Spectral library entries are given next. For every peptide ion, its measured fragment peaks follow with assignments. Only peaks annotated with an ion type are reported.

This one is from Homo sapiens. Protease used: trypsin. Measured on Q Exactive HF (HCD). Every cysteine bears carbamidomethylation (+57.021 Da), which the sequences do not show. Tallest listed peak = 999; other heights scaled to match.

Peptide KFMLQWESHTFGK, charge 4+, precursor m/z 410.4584
mass=120.081;height=999 (imm F)
mass=129.102;height=321 (y1-H2O)
mass=130.086;height=102 (y1-NH3)
mass=147.113;height=148 (y1)
mass=159.092;height=164 (imm W)
mass=176.107;height=172 (y3++)
mass=204.134;height=74 (y2)
mass=221.128;height=208 (TF-CO internal)
mass=249.123;height=87 (TF internal)
mass=276.171;height=59 (b2)
mass=389.200;height=53 (b3-H2O)
mass=407.211;height=97 (b3)
mass=487.722;height=69 (y8-NH3++)
mass=520.296;height=56 (b4)
mass=676.340;height=54 (y6)
How sure: 99%

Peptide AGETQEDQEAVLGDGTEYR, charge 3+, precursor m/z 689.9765
mass=136.076;height=177 (imm Y)
mass=171.113;height=101 (AV internal)
mass=175.119;height=161 (y1)
mass=258.109;height=107 (b3)
mass=338.182;height=166 (y2)
mass=625.294;height=465 (y5)
mass=731.283;height=85 (b7)
mass=740.321;height=195 (y6)
mass=779.332;height=103 (y7-H2O)
mass=797.343;height=999 (y7)
mass=859.346;height=85 (b8)
mass=910.426;height=430 (y8)
mass=988.385;height=203 (b9)
mass=1009.494;height=100 (y9)
mass=1059.424;height=220 (b10)
How sure: 99%

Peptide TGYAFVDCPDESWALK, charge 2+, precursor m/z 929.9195
mass=120.081;height=245 (imm F)
mass=129.102;height=160 (y1-H2O)
mass=130.086;height=116 (y1-NH3)
mass=136.076;height=999 (imm Y)
mass=147.113;height=209 (y1)
mass=159.076;height=86 (b2)
mass=159.092;height=121 (imm W)
mass=219.113;height=133 (AF internal)
mass=235.108;height=84 (YA internal)
mass=260.197;height=124 (y2)
mass=322.140;height=732 (b3)
mass=331.234;height=139 (y3)
mass=365.182;height=80 (a4)
mass=375.166;height=134 (b4-H2O)
mass=393.177;height=324 (b4)
mass=512.251;height=174 (a5)
mass=517.313;height=154 (y4)
mass=522.237;height=138 (b5-H2O)
mass=540.245;height=217 (b5)
mass=604.346;height=159 (y5)
mass=733.390;height=165 (y6)
mass=945.468;height=539 (y8)
mass=1105.498;height=383 (y9)
mass=1220.525;height=752 (y10)
mass=1319.594;height=482 (y11)
mass=1466.661;height=317 (y12)
mass=1537.702;height=125 (y13)
How sure: 99%